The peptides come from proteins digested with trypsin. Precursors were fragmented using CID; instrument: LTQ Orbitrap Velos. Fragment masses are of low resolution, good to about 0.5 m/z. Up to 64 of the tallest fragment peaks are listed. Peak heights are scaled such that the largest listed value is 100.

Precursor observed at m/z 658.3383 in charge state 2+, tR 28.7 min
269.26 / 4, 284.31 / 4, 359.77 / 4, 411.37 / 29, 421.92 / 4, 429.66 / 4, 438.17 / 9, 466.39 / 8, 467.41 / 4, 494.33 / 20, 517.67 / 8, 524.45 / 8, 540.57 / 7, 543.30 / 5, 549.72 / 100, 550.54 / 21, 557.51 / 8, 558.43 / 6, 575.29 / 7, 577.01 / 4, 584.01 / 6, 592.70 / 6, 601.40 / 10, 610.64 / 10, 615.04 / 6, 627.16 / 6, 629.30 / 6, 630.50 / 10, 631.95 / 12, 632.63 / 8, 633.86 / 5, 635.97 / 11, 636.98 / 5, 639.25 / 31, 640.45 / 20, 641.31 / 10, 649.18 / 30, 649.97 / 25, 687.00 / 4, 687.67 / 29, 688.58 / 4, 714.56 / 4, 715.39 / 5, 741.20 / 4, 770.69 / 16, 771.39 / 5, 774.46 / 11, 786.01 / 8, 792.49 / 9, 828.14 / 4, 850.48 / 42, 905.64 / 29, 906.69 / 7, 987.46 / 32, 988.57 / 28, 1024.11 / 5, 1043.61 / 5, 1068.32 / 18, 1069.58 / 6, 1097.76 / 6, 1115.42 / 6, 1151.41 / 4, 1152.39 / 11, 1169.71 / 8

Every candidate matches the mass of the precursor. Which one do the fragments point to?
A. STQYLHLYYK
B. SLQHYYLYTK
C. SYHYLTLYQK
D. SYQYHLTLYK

The answer is B. Matched b and y ions by option: 3 for A, 15 for B, 3 for C and 6 for D.

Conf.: 99%
Peak labels: 549.72 [y8-H2O++]; 850.48 [y6]; 987.46 [y7]; 649.18 [precursor-H2O++]; 687.67 [y5]; 905.64 [b7]; 411.37 [y3]; 494.33 [y7++]; 774.46 [b6-H2O]; 601.40 [a5]; 792.49 [b6]; 524.45 [y4]; 466.39 [b4]; 1169.71 [b9]; 906.69 [b7 M+1]; 615.04 [y9++]; 629.30 [b5]; 1097.76 [y8-H2O]; 688.58 [y5 M+1]